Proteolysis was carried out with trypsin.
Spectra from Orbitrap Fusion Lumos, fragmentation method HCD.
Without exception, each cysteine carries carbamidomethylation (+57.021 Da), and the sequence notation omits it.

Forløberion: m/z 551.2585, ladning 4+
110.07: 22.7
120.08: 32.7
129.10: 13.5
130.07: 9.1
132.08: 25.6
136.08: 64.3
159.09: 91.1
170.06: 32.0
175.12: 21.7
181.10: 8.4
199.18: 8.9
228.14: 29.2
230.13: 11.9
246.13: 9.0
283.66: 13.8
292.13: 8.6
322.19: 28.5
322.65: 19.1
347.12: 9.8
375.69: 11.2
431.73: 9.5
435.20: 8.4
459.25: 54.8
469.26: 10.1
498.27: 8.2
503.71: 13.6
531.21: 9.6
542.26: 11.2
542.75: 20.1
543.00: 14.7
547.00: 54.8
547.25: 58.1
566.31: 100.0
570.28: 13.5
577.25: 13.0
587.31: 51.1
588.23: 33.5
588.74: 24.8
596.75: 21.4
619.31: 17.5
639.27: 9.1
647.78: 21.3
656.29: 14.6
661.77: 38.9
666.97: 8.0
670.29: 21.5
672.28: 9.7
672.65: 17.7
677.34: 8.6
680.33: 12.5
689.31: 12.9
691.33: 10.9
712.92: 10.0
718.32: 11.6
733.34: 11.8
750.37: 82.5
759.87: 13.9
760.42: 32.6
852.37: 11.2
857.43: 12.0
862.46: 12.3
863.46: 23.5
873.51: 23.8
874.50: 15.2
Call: WCLSHHQENFLYQHFR - 99%
Modified residues: only the fixed ones
Chemical formula: C101H136N30O25S
Monoisotopic mass: 2201.0014 Da
Intensity explained: 55%
Bonds covered: 10 of 15
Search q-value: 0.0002
Measured neutral mass: 2201.005 Da
Interpreted peaks:
ion	m/z
imm. H	110.07
imm. F	120.08
imm. Y	136.08
imm. W	159.09
y1	175.12
y3(2+)	230.13
int(YQ)	292.13
y2	322.19
b2	347.12
y5(2+)	375.69
y3	459.25
b8-NH3(2+)	531.21
precursor-NH3(4+)	547.00
precursor-NH3(4+)+i	547.25
y4-NH3	570.28
y4	587.31
b9(2+)	596.75
y14(3+)	619.31
b10-NH3(2+)	661.77
b10(2+)	670.29
y15(3+)	672.65
b11-NH3(2+)	718.32
y5-NH3	733.34
y5	750.37
y11(2+)	759.87
y6	863.46